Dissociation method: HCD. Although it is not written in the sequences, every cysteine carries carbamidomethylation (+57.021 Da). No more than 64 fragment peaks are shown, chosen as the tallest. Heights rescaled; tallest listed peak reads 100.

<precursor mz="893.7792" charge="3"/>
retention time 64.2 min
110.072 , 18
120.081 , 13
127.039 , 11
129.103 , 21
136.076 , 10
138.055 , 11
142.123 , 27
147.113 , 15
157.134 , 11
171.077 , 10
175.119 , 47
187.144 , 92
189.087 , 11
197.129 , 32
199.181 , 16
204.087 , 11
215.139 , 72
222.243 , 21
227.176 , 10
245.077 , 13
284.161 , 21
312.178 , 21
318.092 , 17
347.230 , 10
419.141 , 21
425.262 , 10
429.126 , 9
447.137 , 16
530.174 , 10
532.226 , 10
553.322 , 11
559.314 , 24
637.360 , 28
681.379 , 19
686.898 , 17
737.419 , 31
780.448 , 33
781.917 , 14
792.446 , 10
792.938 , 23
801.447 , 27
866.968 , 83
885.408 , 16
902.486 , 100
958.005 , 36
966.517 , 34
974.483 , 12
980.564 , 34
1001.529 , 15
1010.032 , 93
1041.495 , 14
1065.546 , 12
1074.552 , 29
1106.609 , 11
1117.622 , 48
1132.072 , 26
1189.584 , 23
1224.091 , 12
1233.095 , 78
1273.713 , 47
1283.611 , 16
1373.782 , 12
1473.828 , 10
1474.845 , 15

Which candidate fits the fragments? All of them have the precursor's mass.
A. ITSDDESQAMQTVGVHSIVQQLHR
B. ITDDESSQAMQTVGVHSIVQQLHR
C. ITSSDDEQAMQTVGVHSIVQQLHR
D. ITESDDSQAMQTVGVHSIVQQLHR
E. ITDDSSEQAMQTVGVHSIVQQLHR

A fits best. The counts of b and y ions that match are 26 for A, 22 for B, 22 for C, 22 for D and 23 for E.

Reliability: 99%
Peaks accounted for: 902.49 = y16 2+, 1010.03 = y18 2+, 187.14 = a2, 866.97 = y15 2+, 1233.10 = y22 2+, 215.14 = b2, 1117.62 = y9, 175.12 = y1, 1273.71 = y11, 958.01 = y17-NH3 2+, 966.52 = y17 2+, 980.56 = y8, 780.45 = y6, 197.13 = b2-H2O, 737.42 = y13 2+, 1074.55 = y19 2+, 637.36 = y11 2+, 801.45 = y14 2+, 1132.07 = y20 2+, 559.31 = y9 2+, 792.94 = y14-NH3 2+, 1189.58 = y21 2+, 419.14 = int. TSDD, 284.16 = b3-H2O, 312.18 = y2, 681.38 = y5, 110.07 = Imm-H, 686.90 = y12 2+, 318.09 = int. SDD, 1283.61 = y23 2+, 447.14 = int. SDDE, 245.08 = int. DE, 1065.55 = y19-H2O 2+, 1224.09 = y22-H2O 2+, 189.09 = int. TS, 553.32 = y4, 1473.83 = y13, 425.26 = y3, 792.45 = y14-H2O 2+, 171.08 = int. TS-H2O, 532.23 = b5